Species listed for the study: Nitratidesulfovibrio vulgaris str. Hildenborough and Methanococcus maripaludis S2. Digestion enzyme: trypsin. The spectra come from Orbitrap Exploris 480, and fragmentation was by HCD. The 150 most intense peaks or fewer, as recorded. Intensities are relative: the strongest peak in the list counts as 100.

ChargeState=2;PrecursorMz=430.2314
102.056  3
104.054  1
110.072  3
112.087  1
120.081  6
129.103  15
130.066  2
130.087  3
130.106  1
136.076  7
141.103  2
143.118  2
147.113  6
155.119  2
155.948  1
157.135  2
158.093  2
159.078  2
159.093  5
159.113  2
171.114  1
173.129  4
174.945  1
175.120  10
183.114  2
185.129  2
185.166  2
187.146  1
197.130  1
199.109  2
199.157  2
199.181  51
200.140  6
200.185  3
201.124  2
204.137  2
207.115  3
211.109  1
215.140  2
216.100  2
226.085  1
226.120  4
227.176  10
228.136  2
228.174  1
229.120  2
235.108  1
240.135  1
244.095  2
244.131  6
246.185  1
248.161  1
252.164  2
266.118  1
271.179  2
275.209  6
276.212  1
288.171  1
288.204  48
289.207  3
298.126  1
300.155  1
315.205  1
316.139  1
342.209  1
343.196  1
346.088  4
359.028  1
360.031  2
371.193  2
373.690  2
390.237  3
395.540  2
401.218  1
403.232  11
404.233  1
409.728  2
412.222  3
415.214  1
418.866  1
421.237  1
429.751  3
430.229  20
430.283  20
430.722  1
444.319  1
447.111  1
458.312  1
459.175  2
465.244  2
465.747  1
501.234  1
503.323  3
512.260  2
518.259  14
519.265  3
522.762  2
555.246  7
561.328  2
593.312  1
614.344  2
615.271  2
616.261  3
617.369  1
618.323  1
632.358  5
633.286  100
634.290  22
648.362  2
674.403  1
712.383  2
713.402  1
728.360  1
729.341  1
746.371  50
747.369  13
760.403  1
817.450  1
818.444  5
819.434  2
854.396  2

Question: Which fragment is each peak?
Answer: 175.120 (y1 +R); 288.204 (y2 +L); 403.232 (y3 +D); 518.259 (y4 +D); 633.286 (y5 +D); 746.371 (y6 +L); 373.690 (y6++); 227.176 (b2 +LL); 158.093 (y1-NH3); 271.179 (y2-NH3); 501.234 (y4-NH3); 615.271 (y5-H2O); 616.261 (y5-NH3); 728.360 (y6-H2O); 729.341 (y6-NH3); 199.181 (a2); 430.229 (p++); 201.124 (internal LD-CO); 229.120 (internal LD); 346.088 (internal DDD); 459.175 (internal LDDD); 112.087 (immonium R-NH3); 200.185 (a2 13C); 289.207 (y2 13C); 404.233 (y3 13C); 519.265 (y4 13C); 634.290 (y5 13C); 747.369 (y6 13C)

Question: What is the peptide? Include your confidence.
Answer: LLDDDLR
Probability: 99%

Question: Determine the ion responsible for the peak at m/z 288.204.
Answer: The ion y2 gives the peak at m/z 288.204; it corresponds to the last 2 residues (LR), charge 1+.